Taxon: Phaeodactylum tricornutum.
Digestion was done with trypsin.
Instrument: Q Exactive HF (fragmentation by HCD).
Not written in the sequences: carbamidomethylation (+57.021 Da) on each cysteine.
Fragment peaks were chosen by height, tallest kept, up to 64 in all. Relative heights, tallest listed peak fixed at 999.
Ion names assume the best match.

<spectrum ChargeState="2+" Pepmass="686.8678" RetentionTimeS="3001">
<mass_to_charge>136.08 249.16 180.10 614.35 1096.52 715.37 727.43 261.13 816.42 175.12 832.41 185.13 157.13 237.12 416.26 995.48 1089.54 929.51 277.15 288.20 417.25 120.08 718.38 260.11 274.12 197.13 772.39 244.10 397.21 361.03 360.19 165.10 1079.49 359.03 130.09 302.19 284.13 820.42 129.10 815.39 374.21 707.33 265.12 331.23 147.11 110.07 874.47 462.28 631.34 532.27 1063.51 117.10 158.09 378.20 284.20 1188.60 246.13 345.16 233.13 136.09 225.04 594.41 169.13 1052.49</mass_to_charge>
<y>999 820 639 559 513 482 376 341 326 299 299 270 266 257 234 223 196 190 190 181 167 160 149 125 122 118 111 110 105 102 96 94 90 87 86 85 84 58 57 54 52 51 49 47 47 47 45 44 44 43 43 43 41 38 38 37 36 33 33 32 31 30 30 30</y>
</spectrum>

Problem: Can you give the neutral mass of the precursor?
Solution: 1371.721 Da, from (m/z − 1.00728) × 2.

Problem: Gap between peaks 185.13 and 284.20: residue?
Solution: Observed 99.07, residue mass 99.07, matched to valine (V).

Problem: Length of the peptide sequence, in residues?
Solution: Length: 13 residues.

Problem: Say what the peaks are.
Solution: 175.12 y1 +R; 416.26 y4 +AVA; 715.37 y7 +PSD; 816.42 y8 +T; 929.51 y9 +L; 1089.54 y10 +C; 1188.60 y11 +V; 185.13 b2 +AI; 284.20 b3 +V; 158.09 y1-NH3; 157.13 a2

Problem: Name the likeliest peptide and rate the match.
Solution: AIVCLTPSDAVAR, probability 99%
Probable second peptide in the scan: YITYNSVDELR/2 at m/z 686.84, with 277.15 b2; 288.20 y2; 378.20 b3; 417.25 y3; 532.27 y4; 631.34 y5; 718.38 y6; 832.41 y7; 995.48 y8; 1096.52 y9